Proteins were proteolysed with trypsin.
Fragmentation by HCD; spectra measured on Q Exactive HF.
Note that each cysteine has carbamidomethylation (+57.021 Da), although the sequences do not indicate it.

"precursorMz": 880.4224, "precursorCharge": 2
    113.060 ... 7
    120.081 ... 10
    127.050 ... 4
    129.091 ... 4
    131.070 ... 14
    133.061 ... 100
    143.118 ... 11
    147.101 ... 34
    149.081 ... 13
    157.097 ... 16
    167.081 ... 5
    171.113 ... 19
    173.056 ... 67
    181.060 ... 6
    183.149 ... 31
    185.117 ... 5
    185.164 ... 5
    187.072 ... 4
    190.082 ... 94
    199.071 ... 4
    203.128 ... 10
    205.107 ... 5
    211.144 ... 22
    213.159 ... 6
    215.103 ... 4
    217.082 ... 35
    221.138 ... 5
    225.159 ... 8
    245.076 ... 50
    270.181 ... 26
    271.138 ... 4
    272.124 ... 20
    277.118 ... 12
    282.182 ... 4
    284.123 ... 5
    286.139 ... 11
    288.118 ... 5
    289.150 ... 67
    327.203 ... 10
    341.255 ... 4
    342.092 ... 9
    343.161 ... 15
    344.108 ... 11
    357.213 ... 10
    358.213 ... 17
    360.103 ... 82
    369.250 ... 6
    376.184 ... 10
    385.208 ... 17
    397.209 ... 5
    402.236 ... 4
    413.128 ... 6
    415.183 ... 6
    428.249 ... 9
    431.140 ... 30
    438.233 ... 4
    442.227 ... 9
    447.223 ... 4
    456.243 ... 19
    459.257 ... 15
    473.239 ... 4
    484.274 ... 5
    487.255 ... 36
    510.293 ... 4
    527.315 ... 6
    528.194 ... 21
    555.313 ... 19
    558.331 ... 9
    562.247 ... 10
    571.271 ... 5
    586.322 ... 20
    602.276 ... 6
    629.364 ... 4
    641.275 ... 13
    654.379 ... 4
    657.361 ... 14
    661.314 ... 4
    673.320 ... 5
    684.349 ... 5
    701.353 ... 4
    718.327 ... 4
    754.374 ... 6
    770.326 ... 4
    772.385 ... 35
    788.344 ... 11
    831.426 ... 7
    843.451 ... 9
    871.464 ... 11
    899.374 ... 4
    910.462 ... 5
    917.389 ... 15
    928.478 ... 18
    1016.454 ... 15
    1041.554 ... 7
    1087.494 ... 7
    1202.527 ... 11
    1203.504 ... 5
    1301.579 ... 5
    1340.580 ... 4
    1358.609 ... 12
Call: DEDAPIFEVADVGIVGN 0.99
Molecular formula: C77H118N18O29
Monoisotopic mass: 1758.8312 Da
Intensity explained: 73%
Backbone bonds with an ion: 15 of 16
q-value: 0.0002
Cleavage: one end was not made by the enzyme
Stretches of unproven order: D1-E2
Identified fragments:
120.081	imm F
133.061	y1
143.118	internal-VA-CO
157.097	internal-VG
171.113	internal-VA
173.056	y2-NH3
183.149	internal-PI-CO
185.164	internal-IV-CO
187.072	internal-DA
190.082	y2
211.144	internal-PI
213.159	internal-IV
215.103	internal-DV
217.082	a2
245.076	b2
270.181	internal-VGI
271.138	y3-H2O
272.124	y3-NH3
277.118	internal-FE
282.182	internal-API
284.123	internal-DAP
286.139	internal-VAD
289.150	y3
327.203	internal-GIVG
342.092	b3-H2O
343.161	internal-ADVG
358.213	internal-PIF
360.103	b3
369.250	internal-VGIV
376.184	internal-FEV
385.208	y4-NH3
397.209	internal-DAPI
402.236	y4
413.128	b4-H2O
415.183	internal-EVAD
431.140	b4
442.227	y5-NH3
447.223	internal-FEVA
459.257	y5
487.255	internal-PIFE
528.194	b5
586.322	internal-PIFEV
641.275	b6
657.361	internal-PIFEVA
788.344	b7
843.451	y9
899.374	b8-H2O
917.389	b8
1016.454	b9
1087.494	b10
1202.527	b11
1301.579	b12
1358.609	b13